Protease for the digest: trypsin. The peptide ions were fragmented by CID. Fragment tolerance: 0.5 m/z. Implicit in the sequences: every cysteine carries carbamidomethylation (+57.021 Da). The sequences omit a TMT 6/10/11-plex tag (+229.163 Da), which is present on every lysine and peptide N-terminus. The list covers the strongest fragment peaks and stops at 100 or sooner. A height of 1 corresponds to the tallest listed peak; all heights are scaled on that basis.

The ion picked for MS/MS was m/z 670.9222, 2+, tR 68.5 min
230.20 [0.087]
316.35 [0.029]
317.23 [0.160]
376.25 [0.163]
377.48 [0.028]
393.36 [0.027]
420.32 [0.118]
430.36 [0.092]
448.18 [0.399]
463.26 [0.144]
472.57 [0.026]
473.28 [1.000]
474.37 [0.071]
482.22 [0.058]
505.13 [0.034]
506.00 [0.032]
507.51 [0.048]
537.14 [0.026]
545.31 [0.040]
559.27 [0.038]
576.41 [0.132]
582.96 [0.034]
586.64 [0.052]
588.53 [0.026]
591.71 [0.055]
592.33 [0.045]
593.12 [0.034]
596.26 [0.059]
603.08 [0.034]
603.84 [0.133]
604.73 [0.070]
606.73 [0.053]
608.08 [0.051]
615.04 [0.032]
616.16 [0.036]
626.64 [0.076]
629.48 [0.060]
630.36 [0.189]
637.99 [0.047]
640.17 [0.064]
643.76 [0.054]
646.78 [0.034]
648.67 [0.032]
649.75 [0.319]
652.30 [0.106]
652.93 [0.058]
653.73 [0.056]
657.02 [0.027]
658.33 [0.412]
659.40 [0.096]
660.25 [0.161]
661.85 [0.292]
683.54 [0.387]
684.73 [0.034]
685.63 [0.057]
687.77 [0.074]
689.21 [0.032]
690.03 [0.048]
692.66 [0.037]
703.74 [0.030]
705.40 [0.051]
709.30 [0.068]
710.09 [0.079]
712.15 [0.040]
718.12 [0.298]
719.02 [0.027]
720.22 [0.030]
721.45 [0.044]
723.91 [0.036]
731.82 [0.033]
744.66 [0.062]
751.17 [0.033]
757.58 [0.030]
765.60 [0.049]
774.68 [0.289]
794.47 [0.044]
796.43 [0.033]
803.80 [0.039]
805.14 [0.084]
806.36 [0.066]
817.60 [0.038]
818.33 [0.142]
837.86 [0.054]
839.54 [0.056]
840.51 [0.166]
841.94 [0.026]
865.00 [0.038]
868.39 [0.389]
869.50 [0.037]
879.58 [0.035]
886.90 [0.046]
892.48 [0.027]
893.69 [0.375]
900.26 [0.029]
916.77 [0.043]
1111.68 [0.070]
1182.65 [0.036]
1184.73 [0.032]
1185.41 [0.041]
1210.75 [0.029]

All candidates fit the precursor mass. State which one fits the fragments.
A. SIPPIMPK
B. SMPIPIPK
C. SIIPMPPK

B, SMPIPIPK. The b and y ions that match come to 6 for A, 11 for B and 6 for C.

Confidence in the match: 0.99
Assignments:
y1: 376.25
y2: 473.28
y4: 683.54
y5: 796.43
y6: 893.69
b1: 317.23
b2: 448.18
b3: 545.31
b4: 658.33
b6: 868.39
a2: 420.32
a4: 630.36
a6: 840.51
precursor-H2O++: 661.85
y2 isotope: 474.37
b4 isotope: 659.40
y4 isotope: 684.73
b6 isotope: 869.50